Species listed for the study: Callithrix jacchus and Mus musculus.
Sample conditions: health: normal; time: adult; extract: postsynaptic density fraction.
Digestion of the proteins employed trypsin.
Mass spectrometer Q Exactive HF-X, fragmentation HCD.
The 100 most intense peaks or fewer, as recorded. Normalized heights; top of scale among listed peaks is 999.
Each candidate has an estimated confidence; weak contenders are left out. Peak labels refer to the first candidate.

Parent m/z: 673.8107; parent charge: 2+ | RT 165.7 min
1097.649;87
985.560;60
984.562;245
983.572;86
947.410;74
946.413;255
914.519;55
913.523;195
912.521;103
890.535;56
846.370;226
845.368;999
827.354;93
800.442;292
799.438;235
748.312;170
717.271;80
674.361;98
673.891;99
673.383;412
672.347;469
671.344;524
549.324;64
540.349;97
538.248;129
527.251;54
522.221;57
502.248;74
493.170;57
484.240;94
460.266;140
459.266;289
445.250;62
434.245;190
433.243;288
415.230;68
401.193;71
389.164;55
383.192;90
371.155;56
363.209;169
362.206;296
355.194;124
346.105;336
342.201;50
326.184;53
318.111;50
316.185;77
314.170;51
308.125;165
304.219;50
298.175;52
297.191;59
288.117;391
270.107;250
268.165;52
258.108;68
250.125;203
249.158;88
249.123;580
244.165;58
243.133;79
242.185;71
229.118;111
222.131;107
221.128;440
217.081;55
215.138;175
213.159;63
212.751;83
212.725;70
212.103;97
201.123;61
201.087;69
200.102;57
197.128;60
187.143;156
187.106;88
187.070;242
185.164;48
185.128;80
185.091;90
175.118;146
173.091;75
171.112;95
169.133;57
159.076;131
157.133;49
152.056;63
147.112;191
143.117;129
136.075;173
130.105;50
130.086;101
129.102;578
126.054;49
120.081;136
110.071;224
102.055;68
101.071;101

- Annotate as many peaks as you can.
  m/z 147.112: y1
m/z 308.125: y2
m/z 522.221: y4
m/z 748.312: y6
m/z 845.368: y7
m/z 946.413: y8
m/z 187.070: b2
m/z 288.117: b3
m/z 502.248: b5
m/z 129.102: y1-H2O
m/z 130.086: y1-NH3
m/z 827.354: y7-H2O
m/z 270.107: b3-H2O
m/z 383.192: b4-H2O
m/z 484.240: b5-H2O
m/z 159.076: a2
m/z 298.175: int TLT-H2O
m/z 316.185: int TLT
m/z 538.248: int PPEVD
m/z 102.055: imm(E)
m/z 130.105: y1-H2O isotope
m/z 846.370: y7 isotope
m/z 947.410: y8 isotope

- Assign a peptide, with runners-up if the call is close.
  ADTLTPPEVDC[+58.0055]K
P(correct): 0.99
Other candidates: none found

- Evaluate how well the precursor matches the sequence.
  The calculated m/z comes out at 673.8108, for an error of -0.2 ppm.